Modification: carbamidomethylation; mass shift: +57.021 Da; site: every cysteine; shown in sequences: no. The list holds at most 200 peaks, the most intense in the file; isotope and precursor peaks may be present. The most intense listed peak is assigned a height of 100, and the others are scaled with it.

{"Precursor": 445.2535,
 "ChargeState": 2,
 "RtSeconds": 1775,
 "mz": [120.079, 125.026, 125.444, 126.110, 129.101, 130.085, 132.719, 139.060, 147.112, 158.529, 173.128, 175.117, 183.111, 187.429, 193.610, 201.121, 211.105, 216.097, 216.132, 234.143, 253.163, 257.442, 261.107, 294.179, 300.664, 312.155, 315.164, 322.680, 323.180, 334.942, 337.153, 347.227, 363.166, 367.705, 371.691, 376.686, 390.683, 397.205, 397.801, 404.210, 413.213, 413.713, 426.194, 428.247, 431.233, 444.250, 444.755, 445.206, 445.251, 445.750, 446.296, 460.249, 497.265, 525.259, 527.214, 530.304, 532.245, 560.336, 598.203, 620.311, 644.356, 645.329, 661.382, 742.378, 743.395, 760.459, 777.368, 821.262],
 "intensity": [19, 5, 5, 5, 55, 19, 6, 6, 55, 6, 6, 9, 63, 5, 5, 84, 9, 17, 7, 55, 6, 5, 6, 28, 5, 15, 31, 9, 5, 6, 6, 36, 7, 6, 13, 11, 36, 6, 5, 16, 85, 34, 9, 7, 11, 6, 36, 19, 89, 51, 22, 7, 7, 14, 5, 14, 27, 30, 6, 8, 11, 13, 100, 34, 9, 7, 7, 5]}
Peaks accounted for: 147.112 -> y1 | 234.143 -> y2 | 347.227 -> y3 | 560.336 -> y5 | 661.382 -> y6 | 743.395 -> b7 | 129.101 -> y1-H2O | 130.085 -> y1-NH3 | 216.132 -> y2-H2O | 644.356 -> y6-NH3 | 322.680 -> y6-NH3^2 | 211.105 -> b2-H2O | 312.155 -> b3-H2O | 426.194 -> b4-H2O | 525.259 -> b5-H2O | 201.121 -> a2 | 445.251 -> parent^2 | 216.097 -> int(TN) | 315.164 -> int(VTN) | 428.247 -> int(TNVI) | 323.180 -> y6-NH3^2 iso1 | 445.750 -> parent^2 iso1
Top candidate: EVTNVISK, 0.99
PTMs: none | Elemental formula: C38H68N10O14 | Monoisotopic mass: 888.4916 Da | Precursor error: +0.9 ppm | Explained intensity: 52% | Bonds covered: 5 of 7 | From protein: Myosin light chain kinase, smooth muscle (MYLK, Q15746) | Species: Homo sapiens | Observed mass: 888.492 Da

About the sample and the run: Species: Homo sapiens. enzyme=trypsin. Fragmentation technique: HCD.